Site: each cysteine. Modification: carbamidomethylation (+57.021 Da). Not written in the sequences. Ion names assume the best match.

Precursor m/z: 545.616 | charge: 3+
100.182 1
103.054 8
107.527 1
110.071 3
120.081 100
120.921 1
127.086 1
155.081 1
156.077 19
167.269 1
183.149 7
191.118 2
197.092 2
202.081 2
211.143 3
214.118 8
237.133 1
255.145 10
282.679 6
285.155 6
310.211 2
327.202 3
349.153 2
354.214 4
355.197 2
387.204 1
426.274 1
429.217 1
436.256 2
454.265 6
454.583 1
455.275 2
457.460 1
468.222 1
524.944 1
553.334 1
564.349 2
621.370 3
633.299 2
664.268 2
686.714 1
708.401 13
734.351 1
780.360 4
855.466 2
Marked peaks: {"y1": 156.077, "y2": 255.145, "y3": 354.214, "y5": 564.349, "y5++": 282.679, "y6": 621.370, "y7": 708.401, "y8": 855.466, "b2": 214.118, "b3": 285.155, "b6": 633.299, "b7": 780.360, "y2-H2O": 237.133, "b2-NH3": 197.092, "GP-CO internal": 127.086, "GP internal": 155.081, "PI-CO internal": 183.149, "SN internal": 202.081, "PI internal": 211.143, "PIV internal": 310.211, "FSN internal": 349.153, "SGPI internal": 355.197, "H immonium": 110.071, "F immonium": 120.081}
Top hit: VNAFSNFFSGPIVVH
Estimated probability: 0.99
Not ruled out: none close
Mods: none | Formula: C78H111N19O20 | Intensity explained: 84% | Backbone bonds with an ion: 10 of 14 | Source protein: Receptor-type tyrosine-protein phosphatase C (PTPRC, P08575) | Species: Homo sapiens

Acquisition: Biological source: Homo sapiens. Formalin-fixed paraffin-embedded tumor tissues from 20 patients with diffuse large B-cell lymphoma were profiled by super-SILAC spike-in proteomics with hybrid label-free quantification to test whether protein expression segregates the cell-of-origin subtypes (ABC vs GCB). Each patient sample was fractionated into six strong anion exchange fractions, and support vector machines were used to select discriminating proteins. Recorded for this sample: material: formalin-fixed paraffin-embedded tumor tissue; clinical group: diffuse large B-cell lymphoma; mixed: patient tumor and super-SILAC cell line standard; extract: tryptic peptides, strong anion exchange fractionation. The technique used to fragment the peptides was HCD.